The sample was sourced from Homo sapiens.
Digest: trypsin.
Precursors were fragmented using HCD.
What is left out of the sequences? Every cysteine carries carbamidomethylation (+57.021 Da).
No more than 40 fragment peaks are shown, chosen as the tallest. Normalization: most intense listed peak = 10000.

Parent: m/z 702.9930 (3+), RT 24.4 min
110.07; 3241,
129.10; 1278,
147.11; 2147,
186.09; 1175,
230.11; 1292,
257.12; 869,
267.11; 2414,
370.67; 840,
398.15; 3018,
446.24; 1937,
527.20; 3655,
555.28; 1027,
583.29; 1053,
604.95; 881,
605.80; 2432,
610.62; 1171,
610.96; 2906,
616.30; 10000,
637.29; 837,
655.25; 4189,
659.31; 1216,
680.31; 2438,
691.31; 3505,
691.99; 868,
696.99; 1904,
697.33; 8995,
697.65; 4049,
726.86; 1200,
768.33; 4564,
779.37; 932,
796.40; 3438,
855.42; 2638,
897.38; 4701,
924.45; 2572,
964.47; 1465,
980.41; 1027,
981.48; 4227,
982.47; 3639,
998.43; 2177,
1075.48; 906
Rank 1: MEHEQIETQGQVNHNGQK - 0.99
Modifications: none; Chemical formula: C85H135N29O32S; Monoisotopic mass: 2105.9549 Da; Error: +1.1 ppm; Backbone bonds with an ion: 15 of 17; Order not shown by the fragments: N15-Q17
Fragment assignments:
ion	m/z
y16+++	616.30
y6+	697.33
b7+	897.38
b6+	768.33
y9+	981.48
b5+	655.25
b4+	527.20
y7+	796.40
immonium H	110.07
b3+	398.15
y15++	855.42
y8+	924.45
y6-NH3+	680.31
y11++	605.80
internal EH	267.11
b8+	998.43
y1+	147.11
y4+	446.24
prec-H2O+++	696.99
y9-NH3+	964.47
internal TQ	230.11
y1-H2O+	129.10
y17+++	659.31
y13++	726.86
internal QG	186.09
y5+	583.29
b8-H2O+	980.41
y10++	555.28
y7-NH3+	779.37